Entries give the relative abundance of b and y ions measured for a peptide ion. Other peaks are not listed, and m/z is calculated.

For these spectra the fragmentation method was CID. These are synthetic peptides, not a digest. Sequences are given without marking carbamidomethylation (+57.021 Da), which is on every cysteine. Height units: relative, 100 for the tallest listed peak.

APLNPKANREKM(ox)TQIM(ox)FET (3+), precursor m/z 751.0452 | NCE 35
249.108 5 y2
282.181 5 b3
311.190 2 b6++
346.708 1 b7++
396.177 15 y3
396.224 15 b4
493.277 3 b5
543.212 8 y4
546.301 6 b10++
610.349 12 b11++
645.291 7 y10++
656.296 19 y5
723.342 23 y11++
734.390 19 b13++
780.363 3 y12++
784.355 4 y6
798.420 22 b14++
806.452 2 b8
815.882 5 y13++
854.962 45 b15++
885.402 3 y7
928.456 100 y15++
928.479 100 b16++
962.553 3 b9
985.477 30 y16++
1002.014 44 b17++
1042.019 11 y17++
1066.535 36 b18++
1090.546 5 y18++
1091.596 1 b10
1160.533 1 y9
1219.691 1 b11
1289.575 1 y10
1467.774 1 b13
1559.719 1 y12
1630.756 1 y13
1758.851 1 y14

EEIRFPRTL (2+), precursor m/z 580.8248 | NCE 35
233.150 1 y2
259.092 2 b2
317.190 1 y5++
338.177 1 b5++
372.177 2 b3
386.703 2 b6++
389.251 1 y3
395.240 17 y6++
451.782 100 y7++
464.754 13 b7++
486.303 13 y4
515.277 19 b8++
516.303 15 y8++
528.278 4 b4
633.372 15 y5
675.346 2 b5
772.399 7 b6
789.473 1 y6
902.557 1 y7
928.500 1 b7
1029.548 1 b8
1031.600 1 y8

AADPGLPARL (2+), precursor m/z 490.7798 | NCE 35
143.081 2 b2
258.108 23 b3
285.192 1 y5++
288.203 2 y2
355.161 4 b4
359.240 6 y3
362.229 100 y7++
412.183 3 b5
419.743 56 y8++
425.233 27 b9++
455.261 2 y9++
456.293 78 y4
525.267 63 b6
569.377 4 y5
622.320 1 b7
626.398 4 y6
693.357 2 b8
723.451 51 y7
838.478 6 y8
849.458 5 b9
909.515 1 y9

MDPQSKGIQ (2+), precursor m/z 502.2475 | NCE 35
147.076 1 y1
223.142 1 y4++
247.075 5 b2
260.160 1 y2
317.182 1 y3
330.687 1 y6++
344.127 1 b3
344.160 1 b6++
372.671 1 b7++
379.214 100 y7++
429.213 1 b8++
436.727 2 y8++
445.277 1 y4
472.186 1 b4
532.309 3 y5
559.218 1 b5
660.367 1 y6
687.313 1 b6
744.334 1 b7
757.420 12 y7
857.419 6 b8
872.447 1 y8

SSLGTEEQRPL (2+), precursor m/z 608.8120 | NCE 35
175.071 1 b2
229.155 39 y2
288.155 3 b3
345.177 4 b4
385.256 35 y3
386.203 6 y6++
436.727 2 y7++
446.225 6 b5
465.238 4 y8++
494.738 16 b9++
513.314 60 y4
521.780 91 y9++
543.265 7 b10++
565.296 4 y10++
575.267 9 b6
642.357 38 y5
704.310 9 b7
771.400 39 y6
832.368 18 b8
872.447 22 y7
929.469 57 y8
988.469 100 b9
1042.553 4 y9

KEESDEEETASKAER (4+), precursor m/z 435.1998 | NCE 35
152.584 1 y2++
175.119 3 y1
188.103 1 y3++
197.447 2 y5+++
221.126 1 y6+++
237.613 4 b4++
252.150 6 y4++
254.808 3 y7+++
258.145 5 b2
295.127 27 b5++
295.666 27 y5++
297.823 7 y8+++
304.162 27 y2
331.185 23 y6++
340.837 21 y9+++
359.648 100 b6++
375.199 18 y3
381.709 43 y7++
383.851 28 y10+++
387.187 16 b3
422.193 56 y11+++
424.169 74 b7++
446.230 86 y8++
451.204 62 y12+++
455.200 11 b12+++
474.219 12 b4
488.691 17 b8++
503.294 11 y4
510.751 71 y9++
537.232 20 y14+++
574.733 11 b10++
575.273 39 y10++
589.246 31 b5
590.326 11 y5
618.249 7 b11++
632.786 2 y11++
661.363 1 y6
682.297 1 b12++
718.289 11 b6
740.824 1 y13++
782.336 2 b14++
847.332 4 b7
891.453 1 y8
976.374 1 b8

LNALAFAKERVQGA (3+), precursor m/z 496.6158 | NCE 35
147.076 1 y2
228.134 15 b2
275.135 1 y3
299.171 8 b3
330.177 1 y6++
374.203 1 y4
394.225 2 y7++
412.255 2 b4
415.250 1 b8++
429.743 3 y8++
483.293 1 b5
503.277 5 y9++
530.305 4 y5
538.796 97 y10++
557.822 1 b10++
595.338 28 y11++
630.857 100 y12++
659.347 2 y6
671.385 6 b12++
687.878 39 y13++
699.896 6 b13++
701.398 1 b7
787.442 1 y7
829.493 1 b8
858.479 1 y8
958.536 1 b9
1005.548 1 y9

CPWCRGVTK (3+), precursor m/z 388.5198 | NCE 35
124.584 1 y2++
147.113 16 y1
174.118 1 y3++
248.160 11 y2
258.091 12 b2
280.679 37 y5++
347.229 8 y3
360.695 73 y6++
380.655 42 b5++
404.250 8 y4
409.165 5 b6++
444.170 21 b3
453.734 100 y7++
458.699 17 b7++
502.261 73 y8++
509.223 61 b8++
560.352 4 y5
604.201 1 b4
720.382 1 y6
760.302 2 b5
817.323 1 b6
906.461 1 y7

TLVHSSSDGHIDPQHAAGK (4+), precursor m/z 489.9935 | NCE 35
147.113 1 y1
204.134 2 y2
204.447 2 y6+++
215.139 11 b2
226.137 3 b4++
242.137 3 y5++
275.140 3 y8+++
275.171 3 y3
306.167 1 y6++
314.207 3 b3
341.161 2 b10+++
346.208 18 y4
354.693 97 y7++
356.685 1 b7++
358.521 1 y10+++
377.528 39 y11+++
378.856 1 b11+++
412.206 9 y8++
414.198 1 b8++
415.871 3 y12+++
417.198 2 b12+++
442.709 3 b9++
451.266 6 b4
468.749 22 y9++
473.892 7 y14+++
483.267 23 y5
492.236 1 b14+++
502.903 5 y15+++
511.239 5 b10++
537.278 4 y10++
537.922 8 b15+++
538.298 8 b5
548.589 55 y16+++
561.601 7 b16+++
565.789 6 y11++
567.781 2 b11++
581.612 66 y17+++
585.280 2 b17+++
604.287 6 b18+++
611.326 3 y6
619.306 5 y18+++
623.302 5 y12++
625.294 100 b12++
625.330 100 b6
673.820 1 b13++
708.379 5 y7
710.334 2 y14++
712.362 2 b7
737.850 5 b14++
753.850 10 y15++
806.379 1 b15++
822.380 1 y16++
823.406 2 y8
827.389 10 b8
884.411 1 b9
928.456 1 y18++
936.490 2 y9
1021.470 1 b10

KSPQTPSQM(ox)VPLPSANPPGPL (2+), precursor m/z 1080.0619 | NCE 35
313.187 1 b3
383.229 6 y4
441.246 1 b4
480.282 100 y5
542.293 3 b5
594.325 7 y6
599.300 1 b11++
639.346 1 b6
665.362 1 y7
704.369 1 b13++
726.378 1 b7
747.885 1 b14++
752.394 1 y8
783.403 1 b15++
840.425 3 b16++
849.446 50 y9
854.437 3 b8
888.951 10 b17++
937.477 3 b18++
962.531 2 y10
965.988 13 b19++
1001.472 6 b9
1014.515 5 b20++
1059.583 45 y11
1100.541 34 b10
1158.652 6 y12
1197.593 1 b11
1305.687 3 y13
1310.677 56 b12
1407.730 1 b13
1433.746 1 y14
1494.762 5 b14
1520.778 1 y15
1565.799 15 b15
1617.830 15 y16
1679.842 81 b16
1718.878 3 y17
1776.895 2 b17
1846.937 1 y18
1873.948 1 b18
1930.969 1 b19
1943.990 2 y19

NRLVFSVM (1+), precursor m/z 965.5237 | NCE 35
271.151 6 b2
336.159 1 y3
384.235 6 b3
483.227 16 y4
483.304 16 b4
582.296 4 y5
630.372 14 b5
695.380 3 y6
717.404 32 b6
816.473 100 b7
851.481 8 y7

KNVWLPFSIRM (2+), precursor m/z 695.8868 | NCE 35
243.145 2 b2
306.159 2 y2
321.192 1 b5++
327.176 1 y5++
342.214 5 b3
375.702 1 y6++
419.243 1 y3
432.244 1 y7++
443.253 1 b7++
506.276 3 y4
525.284 2 y8++
528.293 6 b4
543.311 1 b9++
574.818 1 y9++
621.361 5 b10++
631.839 1 y10++
641.377 31 b5
653.344 3 y5
738.430 1 b6
750.397 100 y6
863.481 33 y7
885.498 2 b7
972.530 1 b8
1049.560 36 y8
1085.614 2 b9
1148.629 16 y9
1241.715 1 b10
1262.671 23 y10

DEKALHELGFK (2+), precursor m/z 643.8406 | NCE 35
245.077 2 b2
279.150 1 b5++
294.181 12 y2
297.168 1 y5++
347.680 1 b6++
351.203 11 y3
365.698 1 y6++
373.172 5 b3
412.201 1 b7++
422.240 2 y7++
444.209 19 b4
457.758 4 y8++
464.287 22 y4
468.743 2 b8++
497.254 2 b9++
521.806 71 y9++
557.293 20 b5
570.788 5 b10++
586.327 100 y10++
593.329 19 y5
694.352 14 b6
730.388 52 y6
823.394 15 b7
843.472 51 y7
914.509 69 y8
936.479 15 b8
993.500 5 b9
1042.604 6 y9
1140.568 18 b10
1171.647 1 y10